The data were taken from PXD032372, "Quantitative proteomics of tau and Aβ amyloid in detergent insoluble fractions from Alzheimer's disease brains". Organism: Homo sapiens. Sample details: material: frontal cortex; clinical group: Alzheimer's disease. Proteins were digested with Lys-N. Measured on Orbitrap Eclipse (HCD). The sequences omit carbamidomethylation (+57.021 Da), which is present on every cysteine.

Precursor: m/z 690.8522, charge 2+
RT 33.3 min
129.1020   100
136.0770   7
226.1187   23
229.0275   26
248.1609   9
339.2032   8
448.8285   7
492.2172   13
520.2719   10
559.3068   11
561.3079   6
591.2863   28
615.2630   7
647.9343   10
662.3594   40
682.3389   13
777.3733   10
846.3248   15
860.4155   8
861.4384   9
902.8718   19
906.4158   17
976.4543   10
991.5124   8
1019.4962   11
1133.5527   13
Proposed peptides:
1) KYIDQEELNKT, 99%
Modified residues: none; Error: -2.5 ppm; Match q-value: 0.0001; Stretches of unproven order: K1-I3, Q5-E6, K10-T11
Peak identities: imm(Y) (136.0770), y2 (248.1609), b4 (520.2719), precursor-NH3²⁺ (682.3389), b6 (777.3733), y7 (861.4384), b7 (906.4158), y8 (976.4543), b8 (1019.4962), b9 (1133.5527)